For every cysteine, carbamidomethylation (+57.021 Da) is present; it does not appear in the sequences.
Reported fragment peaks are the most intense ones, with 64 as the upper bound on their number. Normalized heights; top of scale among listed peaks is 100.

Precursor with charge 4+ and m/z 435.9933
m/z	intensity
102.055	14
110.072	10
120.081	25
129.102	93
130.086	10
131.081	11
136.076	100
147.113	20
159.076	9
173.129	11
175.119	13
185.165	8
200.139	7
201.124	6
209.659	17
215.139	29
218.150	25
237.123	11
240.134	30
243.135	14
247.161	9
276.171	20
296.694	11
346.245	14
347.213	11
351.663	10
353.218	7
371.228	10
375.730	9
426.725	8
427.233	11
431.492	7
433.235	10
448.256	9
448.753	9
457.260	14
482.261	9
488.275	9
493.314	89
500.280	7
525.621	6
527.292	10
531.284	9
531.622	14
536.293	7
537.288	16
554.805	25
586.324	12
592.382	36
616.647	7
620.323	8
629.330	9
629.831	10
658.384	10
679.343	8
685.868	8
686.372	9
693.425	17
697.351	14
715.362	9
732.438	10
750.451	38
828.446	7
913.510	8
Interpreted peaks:
- 147.113: y1 +K
- 218.150: y2 +A
- 346.245: y3 +K
- 493.314: y4 +F
- 247.161: y4^2
- 592.382: y5 +V
- 296.694: y5^2
- 693.425: y6 +T
- 750.451: y7 +G
- 375.730: y7^2
- 913.510: y8 +Y
- 457.260: y8^2
- 536.293: y10^2 +GT
- 629.330: y12^2 +GE
- 685.868: y13^2 +I
- 500.280: y14^3 +K
- 243.135: b2 +LE
- 371.228: b3 +K
- 828.446: b8
- 129.102: y1-18
- 130.086: y1-17
- 200.139: y2-18
- 201.124: y2-17
- 732.438: y7-18
- 448.256: y8-18^2
- 527.292: y10-18^2
- 620.323: y12-18^2
- 353.218: b3-18
- 215.139: a2
- 431.492: precursor-18^4
- 131.081: internal-GT-28
- 159.076: internal-GT
- 276.171: internal-FK
- 102.055: imm. E
- 120.081: imm. F
- 136.076: imm. Y
- 629.831: y12^2 iso1
- 686.372: y13^2 iso1
Matches:
#1 LEKIGEGTYGTVFKAK (confidence 0.99)
Modifications: none | Chemical formula: C80H129N19O24 | Calculated monoisotopic mass: 1739.9458 Da | Bonds covered: 12 of 15 | Protein match: Cyclin-dependent kinase 5 (CDK5, Q00535) | Organism: Homo sapiens | Observed mass: 1739.944 Da | Order taken from the database: L1-E2, G5-E6, G7-T8

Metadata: The sample was obtained from Homo sapiens. The peptides result from digestion with trypsin. The data were collected using HCD fragmentation.